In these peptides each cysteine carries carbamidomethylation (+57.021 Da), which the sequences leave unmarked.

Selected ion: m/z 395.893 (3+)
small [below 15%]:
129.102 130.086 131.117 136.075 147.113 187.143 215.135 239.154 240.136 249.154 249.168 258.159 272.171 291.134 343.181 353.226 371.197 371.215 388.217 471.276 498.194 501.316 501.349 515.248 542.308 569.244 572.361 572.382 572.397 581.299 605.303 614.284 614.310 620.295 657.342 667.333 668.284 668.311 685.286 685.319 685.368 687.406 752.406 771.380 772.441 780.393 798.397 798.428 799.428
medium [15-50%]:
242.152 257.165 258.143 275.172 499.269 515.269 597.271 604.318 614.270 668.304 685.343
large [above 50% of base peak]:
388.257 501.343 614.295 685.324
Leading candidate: VRDQDAIIQK, firm, 99%
Mods: none | Formula: C50H88N16O17 | Monoisotopic mass: 1184.6513 Da | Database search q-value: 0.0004 | Protein: Major antigen (A0A0K0ES28) | Organism: Strongyloides stercoralis | Precursor neutral mass: 1184.657 Da | Residues the ladder does not order: V1-D3
Assignments:
y1-H2O 129.102
y1-NH3 130.086
y1 147.113
b2-NH3 239.154
internal IQ 242.152
y2-NH3 258.143
y2 275.172
b3 371.197
y3 388.257
b4 499.269
y4 501.343
y5 572.382
b5-NH3 597.271
b5 614.284
b6-NH3 668.304
b6 685.324
y6 687.406
b7-H2O 780.393
b7 798.397
y7-NH3 798.428

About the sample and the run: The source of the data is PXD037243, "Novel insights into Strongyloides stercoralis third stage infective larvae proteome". The sample derives from Strongyloides stercoralis. The sample: material: infective third-stage larvae (iL3); time: 3 days agar plate culture; extract: RapiGest SF in TEAB lysate, tryptic digest. The digesting enzyme was trypsin. The spectra were recorded on TripleTOF 5600.